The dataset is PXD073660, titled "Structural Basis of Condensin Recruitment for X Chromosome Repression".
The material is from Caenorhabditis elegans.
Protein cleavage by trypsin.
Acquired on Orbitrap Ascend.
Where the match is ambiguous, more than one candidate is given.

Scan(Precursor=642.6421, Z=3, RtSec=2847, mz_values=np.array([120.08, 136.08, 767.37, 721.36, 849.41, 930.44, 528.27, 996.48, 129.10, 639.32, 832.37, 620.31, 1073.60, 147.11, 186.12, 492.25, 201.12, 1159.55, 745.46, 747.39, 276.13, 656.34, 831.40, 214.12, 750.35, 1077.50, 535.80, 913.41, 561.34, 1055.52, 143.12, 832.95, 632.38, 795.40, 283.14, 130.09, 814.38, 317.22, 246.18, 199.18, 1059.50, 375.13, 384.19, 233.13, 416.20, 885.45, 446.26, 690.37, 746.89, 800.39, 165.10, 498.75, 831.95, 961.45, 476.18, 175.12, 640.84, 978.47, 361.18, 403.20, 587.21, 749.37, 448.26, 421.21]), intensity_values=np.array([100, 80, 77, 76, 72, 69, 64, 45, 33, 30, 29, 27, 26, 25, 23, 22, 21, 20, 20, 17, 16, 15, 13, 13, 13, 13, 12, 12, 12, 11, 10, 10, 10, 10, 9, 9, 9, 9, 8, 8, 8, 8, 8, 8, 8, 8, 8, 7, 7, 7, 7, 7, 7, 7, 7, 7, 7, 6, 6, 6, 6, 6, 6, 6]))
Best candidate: KYEAFQYFQTC(+71.04)EAVK (prob. 90%)
Molecular formula: C89H128N20O26S
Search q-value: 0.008
Protein match: Mitotic chromosome and X-chromosome-associated protein mix-1 (mix-1, Q09591)
Taxon: Caenorhabditis elegans
Order taken from the database: K1-E3
Annotated peaks: 147.11 y_1; 246.18 y_2; 317.22 y_3; 446.26 y_4; 620.31 y_5; 721.36 y_6; 361.18 y_6++; 849.41 y_7; 996.48 y_8; 498.75 y_8++; 1159.55 y_9; 421.21 b_3; 492.25 b_4; 639.32 b_5; 767.37 b_6; 384.19 b_6++; 930.44 b_7; 1077.50 b_8; 129.10 y_1-H2O; 130.09 y_1-NH3; 831.40 y_7-H2O; 416.20 y_7-H2O++; 978.47 y_8-H2O; 403.20 b_3-H2O; 749.37 b_6-H2O; 750.35 b_6-NH3; 913.41 b_7-NH3; 1059.50 b_8-H2O; 276.13 internal FQ; 375.13 internal C(+71.04)EA; 476.18 internal TC(+71.04)EA; 120.08 F immonium; 136.08 Y immonium